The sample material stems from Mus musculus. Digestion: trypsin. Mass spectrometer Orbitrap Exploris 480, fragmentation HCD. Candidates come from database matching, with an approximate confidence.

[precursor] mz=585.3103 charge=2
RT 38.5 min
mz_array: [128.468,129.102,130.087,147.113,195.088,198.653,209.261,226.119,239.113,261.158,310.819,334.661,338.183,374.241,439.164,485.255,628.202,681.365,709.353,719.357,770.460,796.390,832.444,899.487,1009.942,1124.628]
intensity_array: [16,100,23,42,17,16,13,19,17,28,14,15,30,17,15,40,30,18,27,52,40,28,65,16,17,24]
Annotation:
147.113 → y1+
261.158 → y2+
374.241 → y3+
719.357 → y6+
832.444 → y7+
485.255 → y8++
338.183 → b3+
681.365 → b6+
796.390 → b7+
129.102 → y1-H2O+
130.087 → y1-NH3+
239.113 → internal TH
Best match: VTHLTEDLNK (99%)
Chemical formula: C50H84N14O18 | Theoretical neutral mass: 1168.6088 Da | Precursor mass error: -2.4 ppm | Share of listed intensity explained: 62% | Bonds covered: 7 of 9 | Protein: Early endosome antigen 1 (Eea1, Q8BL66) | Precursor neutral mass: 1168.606 Da | Order taken from the database: V1-T2, T5-E6